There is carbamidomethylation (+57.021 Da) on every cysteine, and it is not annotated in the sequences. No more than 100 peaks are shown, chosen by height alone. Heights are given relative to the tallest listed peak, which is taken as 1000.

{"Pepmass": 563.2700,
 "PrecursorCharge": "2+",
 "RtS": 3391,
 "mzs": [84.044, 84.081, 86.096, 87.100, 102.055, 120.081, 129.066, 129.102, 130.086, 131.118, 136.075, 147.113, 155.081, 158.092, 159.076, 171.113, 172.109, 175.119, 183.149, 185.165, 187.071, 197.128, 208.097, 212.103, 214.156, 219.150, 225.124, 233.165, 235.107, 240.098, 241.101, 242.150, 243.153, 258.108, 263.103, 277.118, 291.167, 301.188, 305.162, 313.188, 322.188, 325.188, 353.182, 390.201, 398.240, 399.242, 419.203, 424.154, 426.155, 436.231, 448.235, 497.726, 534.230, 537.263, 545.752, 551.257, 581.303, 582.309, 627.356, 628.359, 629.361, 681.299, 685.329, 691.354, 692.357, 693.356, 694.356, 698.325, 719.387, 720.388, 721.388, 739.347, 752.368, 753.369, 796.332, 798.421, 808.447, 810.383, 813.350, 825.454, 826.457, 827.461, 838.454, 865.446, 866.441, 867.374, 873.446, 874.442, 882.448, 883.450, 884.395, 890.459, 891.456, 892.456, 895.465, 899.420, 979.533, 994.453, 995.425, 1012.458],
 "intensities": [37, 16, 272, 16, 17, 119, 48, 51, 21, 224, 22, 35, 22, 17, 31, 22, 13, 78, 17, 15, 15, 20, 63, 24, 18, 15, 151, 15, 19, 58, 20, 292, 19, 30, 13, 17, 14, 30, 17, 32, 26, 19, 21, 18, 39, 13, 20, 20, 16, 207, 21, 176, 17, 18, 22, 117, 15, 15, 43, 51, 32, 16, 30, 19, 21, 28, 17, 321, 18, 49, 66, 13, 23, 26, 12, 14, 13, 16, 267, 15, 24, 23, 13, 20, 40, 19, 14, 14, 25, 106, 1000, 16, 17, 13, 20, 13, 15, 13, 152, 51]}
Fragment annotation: 175.12 y1, 322.19 y2, 436.23 y3, 551.26 y4, 698.33 y5, 813.35 y6, 884.40 y7, 1012.46 y8, 242.15 b2, 313.19 b3, 158.09 y1-NH3, 305.16 y2-NH3, 419.20 y3-NH3, 534.23 y4-NH3, 681.30 y5-NH3, 796.33 y6-NH3, 995.43 y8-NH3, 497.73 y8-H2O^2+, 225.12 b2-NH3, 214.16 a2, 159.08 int(AD-CO), 187.07 int(AD), 235.11 int(DF-CO), 263.10 int(DF), 84.04 imm. Q-NH3, 86.10 imm. L/I, 120.08 imm. F, 87.10 imm. L/I 13C, 243.15 b2 13C
Peptide matches:
1. LQADFDNFR	near certain
Mods: none
Molecular formula: C50H72N14O16
Calculated monoisotopic mass: 1124.5251 Da
Explained intensity: 64%
Bonds covered: 8 of 8
Source protein: GrpE protein homolog (KIW84_053944, A0A9D4WU13)
Residues: 138-146
Order not fixed by the main ion series: none

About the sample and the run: organism=Lathyrus oleraceus. Conditions of this sample: material: chloroplast membrane fraction; extract: sucrose gradient membrane fraction, in-gel tryptic digest. The peptides come from proteins digested with trypsin. These spectra were measured on Orbitrap Eclipse.